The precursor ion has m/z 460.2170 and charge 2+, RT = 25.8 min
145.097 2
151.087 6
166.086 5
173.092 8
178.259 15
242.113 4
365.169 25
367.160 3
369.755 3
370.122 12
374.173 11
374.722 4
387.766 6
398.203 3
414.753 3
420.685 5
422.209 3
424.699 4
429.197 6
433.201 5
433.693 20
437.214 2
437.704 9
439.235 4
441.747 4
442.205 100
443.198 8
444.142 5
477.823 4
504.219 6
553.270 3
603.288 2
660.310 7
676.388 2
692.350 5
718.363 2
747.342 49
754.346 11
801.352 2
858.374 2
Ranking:
1. ATSGVHSNF: almost certain
Modified residues: none; Chemical formula: C39H58N12O14; Explained intensity: 38%; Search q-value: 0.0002; Source protein: Zinc finger protein 746 (ZNF746, Q6NUN9); Location: 235-243; Organism: Homo sapiens; Measured neutral mass: 918.419 Da; Order not fixed by the main ion series: S7-N8
Fragment ions:
  145.10 a2
  166.09 y1
  173.09 b2
  242.11 b3-H2O
  365.17 y7-H2O 2+
  367.16 y3
  374.17 y7 2+
  398.20 b5-H2O
  424.70 y8 2+
  504.22 y4
  553.27 b6
  603.29 y5
  660.31 y6
  747.34 y7
  754.35 b8

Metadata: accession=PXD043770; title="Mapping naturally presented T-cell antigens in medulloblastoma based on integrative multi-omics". The sample was prepared from Homo sapiens. Experimental condition: material: brain tumor tissue; clinical group: medulloblastoma; extract: HLA class I immunoprecipitation (W6/32). Protease: none. Instrument = Orbitrap Fusion Lumos; fragmentation = CID.